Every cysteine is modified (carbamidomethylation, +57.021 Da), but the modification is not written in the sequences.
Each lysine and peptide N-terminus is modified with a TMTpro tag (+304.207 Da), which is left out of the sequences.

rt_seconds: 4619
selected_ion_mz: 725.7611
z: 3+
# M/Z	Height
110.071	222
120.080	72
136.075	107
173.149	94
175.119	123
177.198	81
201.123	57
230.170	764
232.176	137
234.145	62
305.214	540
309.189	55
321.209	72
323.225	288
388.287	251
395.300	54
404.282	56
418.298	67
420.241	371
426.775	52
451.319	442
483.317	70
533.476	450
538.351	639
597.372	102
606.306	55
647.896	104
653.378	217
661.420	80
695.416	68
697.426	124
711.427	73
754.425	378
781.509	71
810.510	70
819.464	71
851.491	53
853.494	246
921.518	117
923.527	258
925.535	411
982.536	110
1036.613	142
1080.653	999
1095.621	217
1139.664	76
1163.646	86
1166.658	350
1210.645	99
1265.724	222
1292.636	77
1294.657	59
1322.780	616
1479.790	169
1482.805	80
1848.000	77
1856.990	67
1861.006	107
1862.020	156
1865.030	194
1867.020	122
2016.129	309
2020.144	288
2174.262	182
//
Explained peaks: 451.319 is y1+, 538.351 is y2+, 653.378 is y3+, 754.425 is y4+, 853.494 is y5+, 982.536 is y6+, 1095.621 is y7+, 1210.645 is y8+, 420.241 is b1+, 426.775 is b2++, 483.317 is b3++, 1080.653 is b4+, 597.372 is b5++, 1322.780 is b6+, 711.427 is b7++, 819.464 is b9++, 661.420 is internal-KLD, 305.214 is cleaved tag
Candidate: DKLDLEVTDSK - confident
Modified residues: only the fixed ones
Formula: C77[13C]21H166N16[15N]6O31
Error: -0.1 ppm
Share of listed intensity explained: 43%
Backbone bonds with an ion: 10 of 10
Protein match: General vesicular transport factor p115 (Uso1, Q9Z1Z0)
Neutral mass: 2174.261 Da
Residues whose order the peaks leave open: none

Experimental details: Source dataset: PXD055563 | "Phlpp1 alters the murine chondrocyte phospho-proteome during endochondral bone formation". The sample comes from Mus musculus. Conditions of this sample: material: chondrocytes; extract: total protein (unenriched); fraction: 01. The peptides result from digestion with trypsin. Mass spectrometer used: Orbitrap Fusion Lumos.